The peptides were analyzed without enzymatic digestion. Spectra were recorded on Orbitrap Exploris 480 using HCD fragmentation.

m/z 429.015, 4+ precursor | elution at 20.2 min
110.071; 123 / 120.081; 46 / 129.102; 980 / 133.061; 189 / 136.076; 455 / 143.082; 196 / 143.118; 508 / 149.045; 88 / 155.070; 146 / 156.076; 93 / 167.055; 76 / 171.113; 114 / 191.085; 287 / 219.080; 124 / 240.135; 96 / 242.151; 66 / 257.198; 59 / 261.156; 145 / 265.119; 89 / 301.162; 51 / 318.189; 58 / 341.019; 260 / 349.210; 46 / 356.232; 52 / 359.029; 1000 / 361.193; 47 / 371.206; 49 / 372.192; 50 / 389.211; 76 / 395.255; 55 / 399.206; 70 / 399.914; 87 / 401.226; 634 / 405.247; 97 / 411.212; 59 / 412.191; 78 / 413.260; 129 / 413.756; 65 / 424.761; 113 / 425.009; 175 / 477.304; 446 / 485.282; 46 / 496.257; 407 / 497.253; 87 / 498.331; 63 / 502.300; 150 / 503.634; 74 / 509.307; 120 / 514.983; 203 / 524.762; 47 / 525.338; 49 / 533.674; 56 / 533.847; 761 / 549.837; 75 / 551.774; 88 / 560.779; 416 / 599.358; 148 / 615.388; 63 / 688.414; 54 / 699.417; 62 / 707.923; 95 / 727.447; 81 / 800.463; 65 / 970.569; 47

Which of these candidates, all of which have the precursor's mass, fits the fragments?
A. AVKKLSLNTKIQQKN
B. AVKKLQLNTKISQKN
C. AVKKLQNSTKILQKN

The answer is C. Matched b and y ions by option: 6 for A, 7 for B and 10 for C.

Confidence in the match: 99%
Fragment ions: 133.061 (y1), 261.156 (y2), 389.211 (y3), 502.300 (y4), 615.388 (y5), 707.923 (y12++), 514.983 (y13+++), 171.113 (b2), 970.569 (b9), 549.837 (b10++), 371.206 (y3-H2O), 372.192 (y3-NH3), 699.417 (y12-NH3++), 143.118 (a2), 424.761 (parent-NH3++++), 425.009 (parent-NH3++++ isotope)